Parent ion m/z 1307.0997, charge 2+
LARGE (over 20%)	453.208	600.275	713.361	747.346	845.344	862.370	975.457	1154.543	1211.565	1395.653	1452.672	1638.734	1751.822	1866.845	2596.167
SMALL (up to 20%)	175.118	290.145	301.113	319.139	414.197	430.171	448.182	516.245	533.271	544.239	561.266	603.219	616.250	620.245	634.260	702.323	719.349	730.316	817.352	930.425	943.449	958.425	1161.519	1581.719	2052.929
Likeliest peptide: IEGNFWDIGEGPSGPNTEIFYDR [0.99]
PTMs: none
Formula: C118H165N29O39
Precursor error: +1.1 ppm
Bonds covered: 16 of 22
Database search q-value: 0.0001
Taxon: Staphylococcus aureus
Measured neutral mass: 2612.185 Da
Residues whose order the peaks leave open: I1-N4, P12-S13, P15-N16, T17-E18
Peaks accounted for:
175.118 → y1
290.145 → y2
453.208 → y3
600.275 → y4
713.361 → y5
943.449 → y7
1154.543 → y9
1211.565 → y10
1395.653 → y12
1452.672 → y13
1581.719 → y14
1638.734 → y15
1751.822 → y16
1866.845 → y17
2052.929 → y18
414.197 → b4
561.266 → b5
747.346 → b6
862.370 → b7
975.457 → b8
1161.519 → b10
544.239 → b5-NH3
730.316 → b6-NH3
845.344 → b7-NH3
958.425 → b8-NH3
533.271 → a5
719.349 → a6
301.113 → internal EGN
319.139 → internal GNF
448.182 → internal EGNF

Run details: Sample organism: Staphylococcus aureus. Conditions of this sample: extract: insoluble protein fraction, trypsin digest. For digestion, trypsin was used. MS used: Q Exactive.